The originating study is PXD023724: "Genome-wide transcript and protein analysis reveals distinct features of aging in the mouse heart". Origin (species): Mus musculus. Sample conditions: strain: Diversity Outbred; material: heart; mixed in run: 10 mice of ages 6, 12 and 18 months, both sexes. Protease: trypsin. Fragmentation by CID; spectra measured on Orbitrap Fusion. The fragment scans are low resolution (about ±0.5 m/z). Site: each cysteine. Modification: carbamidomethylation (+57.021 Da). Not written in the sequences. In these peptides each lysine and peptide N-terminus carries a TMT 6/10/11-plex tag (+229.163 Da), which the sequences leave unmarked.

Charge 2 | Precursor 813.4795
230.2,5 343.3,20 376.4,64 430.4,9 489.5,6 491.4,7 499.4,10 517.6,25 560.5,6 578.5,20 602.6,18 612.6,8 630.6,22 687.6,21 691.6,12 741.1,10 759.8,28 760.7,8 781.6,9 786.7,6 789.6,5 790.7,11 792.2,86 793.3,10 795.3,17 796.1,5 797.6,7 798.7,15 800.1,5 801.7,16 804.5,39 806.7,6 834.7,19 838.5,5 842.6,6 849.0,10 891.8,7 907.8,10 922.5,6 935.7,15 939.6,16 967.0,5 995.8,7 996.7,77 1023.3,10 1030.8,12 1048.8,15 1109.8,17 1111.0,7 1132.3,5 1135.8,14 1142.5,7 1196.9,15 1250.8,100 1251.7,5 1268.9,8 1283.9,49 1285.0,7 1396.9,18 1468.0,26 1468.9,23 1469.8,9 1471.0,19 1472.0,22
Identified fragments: 343.3 = b1; 376.4 = y1; 430.4 = b2; 489.5 = a3; 491.4 = y2; 499.4 = b3-H2O; 517.6 = b3; 560.5 = y3-H2O; 578.5 = y3; 602.6 = a4; 612.6 = b4-H2O; 630.6 = b4; 687.6 = b5; 691.6 = y4; 804.5 = prec-H2O²⁺; 806.7 = a6; 834.7 = b6; 935.7 = b7; 939.6 = y6; 996.7 = y7; 1030.8 = b8-H2O; 1048.8 = b8; 1109.8 = y8; 1135.8 = b9; 1196.9 = y9; 1250.8 = b10; 1251.7 = b10 isotope; 1283.9 = y10; 1285.0 = y10 isotope
Candidate: ISSIGFTLSDK (confidence 0.99)
Error: +0.2 ppm; Bond coverage: 10 of 10; Protein: Complex I intermediate-associated protein 30, mitochondrial (Ndufaf1, Q9CWX2); Position in protein: 280-290; Observed mass: 1624.944 Da; Residues the ladder does not order: none